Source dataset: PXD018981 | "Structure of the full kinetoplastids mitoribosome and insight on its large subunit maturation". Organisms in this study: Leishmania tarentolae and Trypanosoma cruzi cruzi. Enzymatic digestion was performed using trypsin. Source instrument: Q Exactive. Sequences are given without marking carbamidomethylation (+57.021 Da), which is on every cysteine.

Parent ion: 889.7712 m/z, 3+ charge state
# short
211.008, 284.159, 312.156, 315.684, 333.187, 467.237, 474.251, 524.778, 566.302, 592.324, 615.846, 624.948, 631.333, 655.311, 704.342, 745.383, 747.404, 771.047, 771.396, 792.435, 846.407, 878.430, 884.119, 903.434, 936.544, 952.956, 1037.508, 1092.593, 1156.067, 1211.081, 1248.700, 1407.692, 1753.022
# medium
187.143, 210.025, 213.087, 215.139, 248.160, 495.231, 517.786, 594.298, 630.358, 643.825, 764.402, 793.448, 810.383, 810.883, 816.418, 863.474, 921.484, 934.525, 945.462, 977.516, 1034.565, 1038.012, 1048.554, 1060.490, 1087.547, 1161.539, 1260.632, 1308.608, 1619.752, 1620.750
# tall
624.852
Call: TAANHVGLVNAPDVFTDEADRPETK
Match probability: 0.99
PTMs: none
Calculated monoisotopic mass: 2666.2936 Da
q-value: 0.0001
Neutral mass: 2666.292 Da
Residues whose order the peaks leave open: T1-H5, G7-L8, P12-D13, P22-E23, T24-K25
Peak identities:
mz,ion
248.160,y2
312.156,PDV internal
315.684,y5²⁺
467.237,a5
474.251,y4
495.231,b5
524.778,b11²⁺
566.302,a6
594.298,b6
630.358,y5
704.342,y12²⁺
745.383,y6
764.402,b8
810.383,y14²⁺
816.418,y7
863.474,b9
945.462,y8
952.956,b19-H2O²⁺
977.516,b10
1037.508,y19²⁺
1038.012,y19²⁺ iso1
1048.554,b11
1060.490,y9
1161.539,y10
1260.632,b13
1308.608,y11
1619.752,y14
1620.750,y14 iso1